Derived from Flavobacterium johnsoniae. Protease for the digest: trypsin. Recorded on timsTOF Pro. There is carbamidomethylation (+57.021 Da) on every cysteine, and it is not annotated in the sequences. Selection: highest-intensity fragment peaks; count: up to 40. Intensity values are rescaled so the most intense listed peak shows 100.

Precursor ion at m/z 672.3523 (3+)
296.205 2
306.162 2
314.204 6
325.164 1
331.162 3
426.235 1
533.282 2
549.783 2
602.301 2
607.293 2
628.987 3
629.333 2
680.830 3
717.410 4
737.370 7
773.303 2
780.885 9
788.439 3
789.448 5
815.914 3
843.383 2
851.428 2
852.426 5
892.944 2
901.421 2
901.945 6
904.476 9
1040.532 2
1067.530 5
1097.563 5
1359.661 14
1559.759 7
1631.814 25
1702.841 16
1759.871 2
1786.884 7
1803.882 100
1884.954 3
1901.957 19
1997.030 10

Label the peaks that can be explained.
306.16 → y2
314.20 → b3
331.16 → int. TAAS
533.28 → y4
629.33 → y5-NH3
717.41 → y6
788.44 → y7
815.91 → y15++
851.43 → y16++
892.94 → y17-H2O++
901.95 → y17++
1040.53 → y9
1097.56 → y10
1359.66 → y12
1559.76 → y14
1884.95 → y18-NH3
1901.96 → y18

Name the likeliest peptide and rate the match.
IVTAASLFDGHDAAINIMR, very high

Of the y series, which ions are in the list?
y2, y4, y6, y7, y9, y10, y12, y14, y15, y16, y17 and y18.

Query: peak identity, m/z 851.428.
The peak at m/z 851.428 is assigned to y16++, which represents the last 16 residues (AASLFDGHDAAINIMR), charge 2+.

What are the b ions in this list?
b3.

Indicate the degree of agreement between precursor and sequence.
Referenced to the computed m/z of 672.3508, the error is +2.2 ppm.